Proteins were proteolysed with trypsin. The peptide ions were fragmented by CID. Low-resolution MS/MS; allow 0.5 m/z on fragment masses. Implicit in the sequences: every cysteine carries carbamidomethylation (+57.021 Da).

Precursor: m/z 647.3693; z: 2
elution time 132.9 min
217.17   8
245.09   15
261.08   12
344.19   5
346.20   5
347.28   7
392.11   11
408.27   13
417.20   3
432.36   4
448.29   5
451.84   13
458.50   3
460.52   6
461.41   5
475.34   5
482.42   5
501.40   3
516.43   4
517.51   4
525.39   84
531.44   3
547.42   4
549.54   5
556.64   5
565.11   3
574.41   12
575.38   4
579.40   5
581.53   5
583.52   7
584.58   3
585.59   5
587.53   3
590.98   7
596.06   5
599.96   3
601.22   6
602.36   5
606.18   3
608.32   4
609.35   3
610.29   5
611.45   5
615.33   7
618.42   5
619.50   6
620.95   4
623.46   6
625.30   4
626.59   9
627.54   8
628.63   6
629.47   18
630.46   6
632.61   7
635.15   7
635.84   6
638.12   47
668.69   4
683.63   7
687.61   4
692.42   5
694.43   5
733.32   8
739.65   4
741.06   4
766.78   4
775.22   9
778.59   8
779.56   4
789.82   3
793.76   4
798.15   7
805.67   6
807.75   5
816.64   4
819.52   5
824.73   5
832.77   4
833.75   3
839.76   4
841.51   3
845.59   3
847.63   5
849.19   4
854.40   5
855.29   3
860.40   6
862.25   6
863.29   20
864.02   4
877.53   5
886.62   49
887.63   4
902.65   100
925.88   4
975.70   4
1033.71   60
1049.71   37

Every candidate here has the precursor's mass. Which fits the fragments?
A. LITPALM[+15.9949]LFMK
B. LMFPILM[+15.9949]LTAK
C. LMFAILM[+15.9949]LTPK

LMFPILM[+15.9949]LTAK, candidate B.

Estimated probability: 99%
Interpreted peaks:
217.17  a2
245.09  b2
392.11  b3
432.36  y4
451.84  y8++
525.39  y9++
574.41  a5
579.40  y5
638.12  prec-H2O++
692.42  y6
902.65  y8
975.70  b8
1049.71  y9